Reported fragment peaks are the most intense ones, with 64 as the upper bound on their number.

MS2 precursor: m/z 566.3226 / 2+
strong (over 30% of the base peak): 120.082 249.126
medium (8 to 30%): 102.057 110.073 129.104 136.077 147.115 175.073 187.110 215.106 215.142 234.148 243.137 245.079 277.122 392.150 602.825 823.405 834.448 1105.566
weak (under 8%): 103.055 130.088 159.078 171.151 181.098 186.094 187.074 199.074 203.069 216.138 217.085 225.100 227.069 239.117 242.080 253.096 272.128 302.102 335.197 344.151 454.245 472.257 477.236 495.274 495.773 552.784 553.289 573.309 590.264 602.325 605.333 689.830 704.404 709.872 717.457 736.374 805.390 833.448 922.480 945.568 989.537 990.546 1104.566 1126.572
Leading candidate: DADLEVTIKK
Confidence: 0.90
Next best: n/a
Modified residues: none | Molecular formula: C49H86N12O18 | Backbone bonds with an ion: 4 of 9 | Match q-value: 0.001 | Source protein: Cysteine--tRNA ligase (cysS, A0AB35FZW8) | Species: Leuconostoc gelidum | Measured neutral mass: 1130.631 Da | Stretches of unproven order: D1-A2, E5-K9
Peak assignments:
102.057: E immonium
129.104: y1-H2O
130.088: y1-NH3
147.115: y1
159.078: a2
187.074: b2
302.102: b3
717.457: y6
945.568: y8

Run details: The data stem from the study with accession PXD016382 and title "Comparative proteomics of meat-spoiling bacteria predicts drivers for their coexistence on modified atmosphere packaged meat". Conditions of this sample: material: bacterial cells; medium: meat simulation medium; time: exponential growth phase. Digested with trypsin. Spectra were recorded on Q Exactive HF-X using HCD fragmentation.